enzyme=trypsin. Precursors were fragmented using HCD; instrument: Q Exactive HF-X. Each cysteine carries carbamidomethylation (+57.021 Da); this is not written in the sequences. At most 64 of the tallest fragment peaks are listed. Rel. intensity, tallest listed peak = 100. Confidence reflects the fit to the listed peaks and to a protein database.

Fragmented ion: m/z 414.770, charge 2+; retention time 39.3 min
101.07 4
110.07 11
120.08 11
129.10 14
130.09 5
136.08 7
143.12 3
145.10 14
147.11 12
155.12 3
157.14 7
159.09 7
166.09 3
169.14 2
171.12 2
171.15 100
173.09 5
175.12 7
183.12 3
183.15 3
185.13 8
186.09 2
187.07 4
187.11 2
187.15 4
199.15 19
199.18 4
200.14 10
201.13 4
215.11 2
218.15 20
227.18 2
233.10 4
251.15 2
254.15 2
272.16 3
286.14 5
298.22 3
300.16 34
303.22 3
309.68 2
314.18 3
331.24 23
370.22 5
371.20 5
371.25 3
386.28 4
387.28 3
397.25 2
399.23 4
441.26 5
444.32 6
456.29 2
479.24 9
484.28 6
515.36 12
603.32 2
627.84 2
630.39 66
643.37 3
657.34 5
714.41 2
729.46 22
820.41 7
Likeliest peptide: VVDALIAK, uncertain, 50% or VVDAILAK, uncertain, 50%
Measured neutral mass: 827.525 Da
Labelled peaks for the first candidate:
y1-H2O: 129.10
y1-NH3: 130.09
y1: 147.11
internal AL-CO: 157.14
a2: 171.15
internal AL: 185.13
internal DA: 187.07
internal VD-CO: 187.11
b2: 199.15
y2-H2O: 200.14
y2-NH3: 201.13
internal VD: 215.11
y2: 218.15
internal LI: 227.18
internal VDA: 286.14
internal ALI: 298.22
internal DAL: 300.16
b3: 314.18
y3: 331.24
internal VDAL: 399.23
y4: 444.32
y5: 515.36
y6: 630.39
y7: 729.46